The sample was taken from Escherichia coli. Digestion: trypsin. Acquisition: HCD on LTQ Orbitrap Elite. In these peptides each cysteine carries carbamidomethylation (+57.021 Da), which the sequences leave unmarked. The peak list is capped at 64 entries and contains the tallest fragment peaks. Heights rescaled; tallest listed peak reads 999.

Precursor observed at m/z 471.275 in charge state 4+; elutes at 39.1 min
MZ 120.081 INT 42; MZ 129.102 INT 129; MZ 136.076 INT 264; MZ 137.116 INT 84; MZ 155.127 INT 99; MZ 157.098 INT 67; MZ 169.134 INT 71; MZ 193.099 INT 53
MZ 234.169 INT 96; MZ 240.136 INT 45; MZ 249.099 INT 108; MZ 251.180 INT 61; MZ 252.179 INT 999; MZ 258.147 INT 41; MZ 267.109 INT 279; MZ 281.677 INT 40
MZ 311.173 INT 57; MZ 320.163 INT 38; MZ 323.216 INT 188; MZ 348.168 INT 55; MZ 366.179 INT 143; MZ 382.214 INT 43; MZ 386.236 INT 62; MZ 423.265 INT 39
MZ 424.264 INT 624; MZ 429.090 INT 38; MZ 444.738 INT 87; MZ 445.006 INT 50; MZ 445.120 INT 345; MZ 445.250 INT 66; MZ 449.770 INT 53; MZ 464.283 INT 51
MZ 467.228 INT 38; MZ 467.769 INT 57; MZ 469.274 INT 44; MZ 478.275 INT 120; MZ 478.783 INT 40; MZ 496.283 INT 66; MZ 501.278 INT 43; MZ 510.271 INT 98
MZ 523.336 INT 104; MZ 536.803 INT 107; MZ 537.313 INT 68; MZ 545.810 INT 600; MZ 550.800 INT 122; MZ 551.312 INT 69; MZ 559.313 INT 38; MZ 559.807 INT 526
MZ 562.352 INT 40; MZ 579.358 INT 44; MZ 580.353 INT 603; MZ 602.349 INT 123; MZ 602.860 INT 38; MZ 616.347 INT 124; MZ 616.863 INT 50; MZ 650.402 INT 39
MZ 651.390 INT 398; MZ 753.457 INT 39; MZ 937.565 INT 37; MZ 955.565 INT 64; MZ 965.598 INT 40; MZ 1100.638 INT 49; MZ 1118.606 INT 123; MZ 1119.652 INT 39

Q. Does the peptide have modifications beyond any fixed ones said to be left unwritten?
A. Yes, it carries a heavy SILAC label on K5 and a heavy SILAC label on K18.

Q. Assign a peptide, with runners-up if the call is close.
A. EHVTK(+8.01)PVVGYIAGVTAPK(+8.01), near certain, 99%

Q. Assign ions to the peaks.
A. {"y2": 252.179, "y4": 424.264, "y6": 580.353, "b10++": 559.807, "y7": 651.390, "b2": 267.109, "imm(Y)": 136.076, "y3": 323.216, "b3": 366.179, "int. VG-CO": 129.102, "b11++": 616.347, "b10": 1118.606, "b10-H2O++": 550.800, "b9++": 478.275, "b2-H2O": 249.099, "y5": 523.336, "y1": 155.127, "y2-H2O": 234.169, "y1-H2O": 137.116, "int. VG": 157.098, "b3-H2O": 348.168, "int. GVT-H2O": 240.136, "b9-H2O++": 469.274, "int. GVT": 258.147, "y6-H2O++": 281.677, "int. VGY": 320.163, "b4": 467.228}

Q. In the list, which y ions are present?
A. y1, y2, y3, y4, y5, y6 and y7.